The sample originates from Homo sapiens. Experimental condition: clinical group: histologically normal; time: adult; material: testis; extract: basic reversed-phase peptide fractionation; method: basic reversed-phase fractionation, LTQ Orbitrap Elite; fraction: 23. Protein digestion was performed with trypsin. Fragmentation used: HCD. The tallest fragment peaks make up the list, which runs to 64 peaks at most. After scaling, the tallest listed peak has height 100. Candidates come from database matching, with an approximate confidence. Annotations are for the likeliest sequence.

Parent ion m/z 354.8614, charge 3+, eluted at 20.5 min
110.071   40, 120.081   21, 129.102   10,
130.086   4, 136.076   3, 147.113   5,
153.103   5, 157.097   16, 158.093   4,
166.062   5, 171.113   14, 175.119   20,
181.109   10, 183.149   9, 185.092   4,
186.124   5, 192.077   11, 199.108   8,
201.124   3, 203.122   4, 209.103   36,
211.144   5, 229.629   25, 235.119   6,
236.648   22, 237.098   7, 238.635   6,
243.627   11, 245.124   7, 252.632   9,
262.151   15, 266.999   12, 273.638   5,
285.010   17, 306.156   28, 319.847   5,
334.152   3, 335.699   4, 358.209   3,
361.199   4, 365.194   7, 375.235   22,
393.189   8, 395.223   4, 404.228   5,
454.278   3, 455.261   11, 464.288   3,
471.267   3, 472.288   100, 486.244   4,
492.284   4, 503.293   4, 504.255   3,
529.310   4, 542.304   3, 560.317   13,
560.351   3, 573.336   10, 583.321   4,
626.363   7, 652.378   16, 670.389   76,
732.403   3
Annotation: y1 +R = 175.119, y2 +S = 262.151, y3 +L = 375.235, y4 +P = 472.288, y4^2+ = 236.648, y5 +T = 573.336, y6 +P = 670.389, y6^2+ = 335.699, y7^2+ +H = 404.228, b2 +SP = 185.092, b4 +AH = 393.189, y1-17 = 158.093, y2-17 = 245.124, y3-17 = 358.209, y4-18 = 454.278, y4-17 = 455.261, y6-18 = 652.378, y7-18^2+ = 395.223, a2 = 157.097, a4 = 365.194, int PT-28 = 171.113, int AH-28 = 181.109, int PL-28 = 183.149, int PT = 199.108, int LS = 201.124, int AH = 209.103, int PL = 211.144, int HP = 235.119, int PAH = 306.156, int PAHPT = 504.255, Imm-H = 110.071
Interpretation: SPAHPTPLSR
Estimated confidence: firm, 99%
Other candidates: -
PTMs: none
Chemical formula: C46H75N15O14
Share of listed intensity explained: 69%
Backbone bonds with an ion: 8 of 9
From protein: Metal transporter CNNM4 (CNNM4, Q6P4Q7)
Position in protein: 652-661